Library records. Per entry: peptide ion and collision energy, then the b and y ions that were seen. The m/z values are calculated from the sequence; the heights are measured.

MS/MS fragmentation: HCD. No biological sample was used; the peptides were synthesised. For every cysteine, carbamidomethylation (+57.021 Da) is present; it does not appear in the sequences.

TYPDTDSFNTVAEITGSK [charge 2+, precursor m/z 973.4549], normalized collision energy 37
BEGIN PEAKS
147.1128, 23% = y1
234.1448, 21% = y2
265.1183, 11% = b2
291.1663, 44% = y3
392.2140, 100% = y4
505.2980, 46% = y5
634.3406, 34% = y6
705.3777, 68% = y7
804.4462, 25% = y8
905.4938, 23% = y9
1019.5367, 30% = y10
1166.6052, 15% = y11
1253.6372, 14% = y12
1469.7118, 9% = y14
END PEAKS

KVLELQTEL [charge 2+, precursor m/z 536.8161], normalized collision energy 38
BEGIN PEAKS
132.1019, 100% = y1
228.1707, 9% = b2
261.1445, 6% = y2
292.1943, 2% = b5^2+
341.2547, 28% = b3
356.2236, 24% = b6^2+
362.1922, 7% = y3
406.7475, 3% = b7^2+
470.2973, 58% = b4
583.3813, 65% = b5
711.4399, 30% = b6
812.4876, 13% = b7
941.5302, 5% = b8
END PEAKS

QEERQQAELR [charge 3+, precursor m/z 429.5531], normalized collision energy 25
BEGIN PEAKS
175.1190, 27% = y1
258.1085, 5% = b2
288.2030, 53% = y2
308.6743, 12% = y5^2+
336.1590, 19% = b5^2+
417.2456, 100% = y3
450.7541, 43% = y7^2+
488.2827, 100% = y4
515.2755, 92% = y8^2+
543.2521, 18% = b4
556.7702, 10% = b9^2+
579.7968, 54% = y9^2+
616.3413, 28% = y5
671.3107, 24% = b5
744.3999, 7% = y6
END PEAKS

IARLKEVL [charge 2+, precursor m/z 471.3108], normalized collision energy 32
BEGIN PEAKS
132.1019, 22% = y1
185.1284, 5% = b2
231.1703, 22% = y2
291.7079, 8% = b5^2+
341.2296, 18% = b3
356.2292, 58% = b6^2+
405.7634, 86% = b7^2+
414.7687, 14% = y7^2+
454.3136, 8% = b4
488.3079, 3% = y4
582.4086, 54% = b5
601.3920, 2% = y5
711.4512, 100% = b6
757.4930, 6% = y6
810.5196, 19% = b7
828.5302, 25% = y7
END PEAKS

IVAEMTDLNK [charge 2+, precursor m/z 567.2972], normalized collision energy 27
BEGIN PEAKS
147.1128, 2% = y1
213.1598, 38% = b2
261.1557, 3% = y2
284.1969, 6% = b3
361.1811, 1% = y6^2+
374.2398, 3% = y3
413.2395, 3% = b4
461.2209, 2% = y8^2+
489.2667, 3% = y4
510.7552, 2% = y9^2+
544.2800, 1% = b5
590.3144, 7% = y5
721.3549, 15% = y6
760.3546, 1% = b7
850.3975, 15% = y7
921.4346, 100% = y8
1020.5031, 10% = y9
END PEAKS